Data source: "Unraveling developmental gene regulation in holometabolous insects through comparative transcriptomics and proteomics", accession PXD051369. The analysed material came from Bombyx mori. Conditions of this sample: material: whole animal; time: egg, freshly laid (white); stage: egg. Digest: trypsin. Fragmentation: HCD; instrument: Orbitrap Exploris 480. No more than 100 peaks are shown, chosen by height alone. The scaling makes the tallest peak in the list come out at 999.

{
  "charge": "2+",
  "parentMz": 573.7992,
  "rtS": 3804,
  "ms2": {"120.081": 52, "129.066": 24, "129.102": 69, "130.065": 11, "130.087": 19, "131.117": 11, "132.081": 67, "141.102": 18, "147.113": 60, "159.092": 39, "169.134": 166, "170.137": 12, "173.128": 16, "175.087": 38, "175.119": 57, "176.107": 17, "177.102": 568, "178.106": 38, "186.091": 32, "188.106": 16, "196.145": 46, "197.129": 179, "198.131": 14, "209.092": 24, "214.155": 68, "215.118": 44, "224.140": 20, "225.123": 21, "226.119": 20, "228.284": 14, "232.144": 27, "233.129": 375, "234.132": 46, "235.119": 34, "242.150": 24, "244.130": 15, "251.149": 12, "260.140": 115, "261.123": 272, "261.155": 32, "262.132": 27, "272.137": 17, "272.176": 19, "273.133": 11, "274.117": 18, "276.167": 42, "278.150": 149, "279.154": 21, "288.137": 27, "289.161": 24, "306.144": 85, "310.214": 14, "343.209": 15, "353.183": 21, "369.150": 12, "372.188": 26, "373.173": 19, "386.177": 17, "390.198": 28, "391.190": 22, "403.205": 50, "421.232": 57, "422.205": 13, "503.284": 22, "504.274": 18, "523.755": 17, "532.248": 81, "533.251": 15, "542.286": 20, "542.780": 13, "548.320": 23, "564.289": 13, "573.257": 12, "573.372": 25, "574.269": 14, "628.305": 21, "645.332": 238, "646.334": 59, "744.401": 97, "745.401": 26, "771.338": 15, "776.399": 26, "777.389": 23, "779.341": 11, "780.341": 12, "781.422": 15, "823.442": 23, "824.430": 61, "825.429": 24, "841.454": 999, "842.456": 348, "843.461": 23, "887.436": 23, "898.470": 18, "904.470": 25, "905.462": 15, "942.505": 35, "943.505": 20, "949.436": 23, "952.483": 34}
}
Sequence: (cam)-FTPVLENNR
Certainty: 85%
Explained intensity: 61% | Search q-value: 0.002 | Residues whose order the peaks leave open: none
Peak annotations:
| m/z | ion |
|---|---|
| 120.081 | F immonium |
| 169.134 | int(PV-CO) |
| 170.137 | int(PV-CO) iso1 |
| 175.119 | y1 |
| 177.102 | a1 |
| 178.106 | a1 iso1 |
| 197.129 | int(PV) |
| 198.131 | int(PV) iso1 |
| 272.137 | y2-NH3 |
| 278.150 | a2 |
| 279.154 | a2 iso1 |
| 288.137 | b2-H2O |
| 289.161 | y2 |
| 306.144 | b2 |
| 310.214 | int(PVL) |
| 386.177 | y3-NH3 |
| 403.205 | b3 |
| 421.232 | y7++ |
| 532.248 | y4 |
| 533.251 | y4 iso1 |
| 628.305 | y5-NH3 |
| 645.332 | y5 |
| 646.334 | y5 iso1 |
| 744.401 | b6 |
| 745.401 | b6 iso1 |
| 823.442 | y7-H2O |
| 824.430 | y7-NH3 |
| 825.429 | y7-NH3 iso1 |
| 841.454 | y7 |
| 842.456 | y7 iso1 |
| 843.461 | y7 iso2 |
| 942.505 | y8 |
| 943.505 | y8 iso1 |